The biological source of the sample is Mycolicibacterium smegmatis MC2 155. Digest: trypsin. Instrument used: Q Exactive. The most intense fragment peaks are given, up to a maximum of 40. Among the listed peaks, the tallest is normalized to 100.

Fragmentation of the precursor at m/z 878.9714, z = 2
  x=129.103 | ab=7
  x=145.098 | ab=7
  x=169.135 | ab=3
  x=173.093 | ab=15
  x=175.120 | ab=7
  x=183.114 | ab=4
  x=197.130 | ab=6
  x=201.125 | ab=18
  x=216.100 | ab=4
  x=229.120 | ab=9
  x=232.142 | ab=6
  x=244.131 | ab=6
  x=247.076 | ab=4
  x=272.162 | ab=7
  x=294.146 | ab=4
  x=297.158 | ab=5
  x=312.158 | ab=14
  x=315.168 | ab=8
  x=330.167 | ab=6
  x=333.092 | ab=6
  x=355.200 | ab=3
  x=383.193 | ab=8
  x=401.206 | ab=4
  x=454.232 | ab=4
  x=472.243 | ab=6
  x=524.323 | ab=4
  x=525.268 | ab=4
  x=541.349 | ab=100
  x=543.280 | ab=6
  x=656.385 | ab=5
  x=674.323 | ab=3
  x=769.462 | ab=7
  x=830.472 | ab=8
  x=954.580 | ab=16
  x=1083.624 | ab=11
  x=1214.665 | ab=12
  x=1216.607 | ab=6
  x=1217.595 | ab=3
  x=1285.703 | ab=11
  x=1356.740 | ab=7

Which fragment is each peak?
[(175.120, "y1 +R"), (232.142, "y2 +G"), (541.349, "y5 +PVI"), (769.462, "y7 +LD"), (954.580, "y9 +GK"), (1083.624, "y10 +E"), (1214.665, "y11 +M"), (1285.703, "y12 +A"), (1356.740, "y13 +A"), (229.120, "b2 +N[+0.9840]L"), (330.167, "b3 +T"), (401.206, "b4 +A"), (472.243, "b5 +A"), (543.280, "b6 +A"), (674.323, "b7 +M"), (1216.607, "b12"), (524.323, "y5-NH3"), (312.158, "b3-H2O"), (383.193, "b4-H2O"), (454.232, "b5-H2O"), (525.268, "b6-H2O"), (201.125, "a2"), (145.098, "internal TA-CO"), (169.135, "internal PV-CO"), (173.093, "internal TA"), (197.130, "internal PV"), (244.131, "internal TAA"), (297.158, "internal EGK-H2O"), (315.168, "internal EGK")]

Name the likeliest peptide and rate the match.
N[+0.9840]LTAAAMEGKLDPVIGR
Probability: 98%

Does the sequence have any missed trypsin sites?
Uncut after K10; total 1.

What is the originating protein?
ATP-dependent Clp protease ATP-binding subunit ClpC1 (clpC1, A0R574), residues 177 to 193.

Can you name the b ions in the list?
b2, b3, b4, b5, b6, b7 and b12.